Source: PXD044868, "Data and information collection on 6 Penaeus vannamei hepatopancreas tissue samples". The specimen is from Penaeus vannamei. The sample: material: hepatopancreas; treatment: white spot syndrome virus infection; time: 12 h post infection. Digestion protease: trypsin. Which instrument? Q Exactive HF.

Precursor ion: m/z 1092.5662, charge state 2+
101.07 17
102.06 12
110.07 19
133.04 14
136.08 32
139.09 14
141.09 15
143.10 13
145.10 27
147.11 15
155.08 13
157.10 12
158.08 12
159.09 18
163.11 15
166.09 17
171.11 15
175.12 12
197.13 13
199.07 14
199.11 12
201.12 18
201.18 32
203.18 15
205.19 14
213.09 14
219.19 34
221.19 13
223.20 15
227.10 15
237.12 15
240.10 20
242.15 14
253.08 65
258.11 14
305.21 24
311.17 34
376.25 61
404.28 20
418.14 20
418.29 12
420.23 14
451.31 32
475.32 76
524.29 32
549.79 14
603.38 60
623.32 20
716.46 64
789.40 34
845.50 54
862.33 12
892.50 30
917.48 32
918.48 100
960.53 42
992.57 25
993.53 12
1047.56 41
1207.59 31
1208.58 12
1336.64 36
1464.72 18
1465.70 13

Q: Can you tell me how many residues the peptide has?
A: The peptide has 17 residues.

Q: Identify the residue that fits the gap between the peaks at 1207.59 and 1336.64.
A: The difference is 129.05, which corresponds to glutamate (E), residue mass 129.04.

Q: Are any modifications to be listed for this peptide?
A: Yes, it is modified: an iTRAQ 8-plex tag on the N-terminus and carbamidomethylation on C8.

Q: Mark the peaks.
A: y1 (166.09); y2 (237.12); b1 (376.25); b2 (475.32); b3 (603.38); b4 (716.46); b5 (845.50); b6 (960.53); b7 (1047.56); b8 (1207.59); b9 (1336.64); VAA internal (242.15); C(cam)EQ internal (418.14); Imm-Q (101.07); Imm-E (102.06); Imm-C(cam) (133.04)

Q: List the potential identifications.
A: (itraq8)-AVQIEDSC(cam)EQLSLVAAF
Est. probability: 0.99

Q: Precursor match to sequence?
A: m/z (calc) = 1092.5616; error = +4.2 ppm.

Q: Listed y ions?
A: y1 and y2.

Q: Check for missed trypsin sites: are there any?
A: Missed sites: 0.